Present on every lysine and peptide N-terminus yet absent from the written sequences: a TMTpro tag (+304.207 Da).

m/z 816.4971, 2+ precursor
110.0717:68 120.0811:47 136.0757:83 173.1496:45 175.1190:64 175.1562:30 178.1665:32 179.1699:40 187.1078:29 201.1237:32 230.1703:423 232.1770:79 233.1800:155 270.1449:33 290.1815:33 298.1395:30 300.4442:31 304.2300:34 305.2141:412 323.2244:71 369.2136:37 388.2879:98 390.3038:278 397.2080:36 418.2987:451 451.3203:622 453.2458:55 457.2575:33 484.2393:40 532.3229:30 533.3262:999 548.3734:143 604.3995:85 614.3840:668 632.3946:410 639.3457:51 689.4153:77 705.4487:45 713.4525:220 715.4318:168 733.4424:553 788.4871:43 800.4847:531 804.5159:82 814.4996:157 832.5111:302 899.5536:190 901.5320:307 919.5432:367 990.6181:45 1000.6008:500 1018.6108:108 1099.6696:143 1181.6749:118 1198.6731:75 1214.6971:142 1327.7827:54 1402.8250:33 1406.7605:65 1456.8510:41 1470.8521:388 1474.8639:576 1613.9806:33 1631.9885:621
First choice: IDVTVSVYK
How sure: confident, 99%
Alternatives: none close
Modified residues: only the fixed ones | Chemical formula: C63[13C]14H128N12[15N]4O21 | Share of listed intensity explained: 74% | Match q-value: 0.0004 | Source protein: Myomesin-2 (MYOM2, P54296) | Residues: 1429-1437 | Observed mass: 1630.980 Da | Stretches of unproven order: none
Assigned peaks: 136.0757 imm. Y, 187.1078 int. VS, 201.1237 int. VT, 305.2141 cleaved tag, 390.3038 a1, 418.2987 b1, 451.3203 y1, 533.3262 b2, 604.3995 a3, 614.3840 y2, 632.3946 b3, 705.4487 a4, 713.4525 y3, 715.4318 b4-H2O, 733.4424 b4, 800.4847 y4, 804.5159 a5, 814.4996 b5-H2O, 832.5111 b5, 899.5536 y5, 901.5320 b6-H2O, 919.5432 b6, 990.6181 a7, 1000.6008 y6, 1018.6108 b7, 1099.6696 y7, 1181.6749 b8, 1214.6971 y8, 1631.9885 prec

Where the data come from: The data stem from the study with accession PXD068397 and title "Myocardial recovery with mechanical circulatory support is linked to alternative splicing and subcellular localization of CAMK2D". Derived from Homo sapiens. The digestion used trypsin. The data come from Q Exactive HF-X. Multiply charged fragments may be listed at their singly charged m/z, since the data were charge-deconvoluted.